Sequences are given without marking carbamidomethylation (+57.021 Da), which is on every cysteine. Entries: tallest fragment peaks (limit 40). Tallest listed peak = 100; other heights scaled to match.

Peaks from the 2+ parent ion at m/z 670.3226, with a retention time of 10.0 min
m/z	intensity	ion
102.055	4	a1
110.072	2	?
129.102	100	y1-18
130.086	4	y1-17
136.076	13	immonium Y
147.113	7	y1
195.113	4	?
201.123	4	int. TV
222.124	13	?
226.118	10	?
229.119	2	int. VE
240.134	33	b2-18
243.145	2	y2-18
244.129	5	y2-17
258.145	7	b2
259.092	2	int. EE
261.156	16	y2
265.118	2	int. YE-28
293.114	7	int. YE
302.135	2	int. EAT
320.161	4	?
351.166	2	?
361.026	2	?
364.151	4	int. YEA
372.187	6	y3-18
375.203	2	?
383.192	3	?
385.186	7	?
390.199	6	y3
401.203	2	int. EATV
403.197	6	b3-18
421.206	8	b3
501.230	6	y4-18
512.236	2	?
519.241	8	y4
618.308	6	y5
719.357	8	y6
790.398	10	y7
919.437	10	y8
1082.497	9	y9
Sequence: EKYEATVEENK
Chance of being right: 99%
Modified residues: none | Theoretical neutral mass: 1338.6303 Da | Mass error: +0.2 ppm | Backbone bonds with an ion: 9 of 10 | From protein: c-Myc-binding protein (Mycbp, Q9EQS3) | Location: 74-84 | Order not fixed by the main ion series: E1-K2

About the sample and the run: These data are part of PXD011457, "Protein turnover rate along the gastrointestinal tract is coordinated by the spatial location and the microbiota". The origin of the sample is Mus musculus. The study measures protein turnover and expression of intestinal epithelial cell proteins in mice by in vivo stable isotope labelling over time. Five intestinal segments are compared, and germ-free mice are compared with conventionally raised mice. Sample conditions: fraction: SAX fraction pH 3. Digest: trypsin. MS/MS fragmentation: HCD.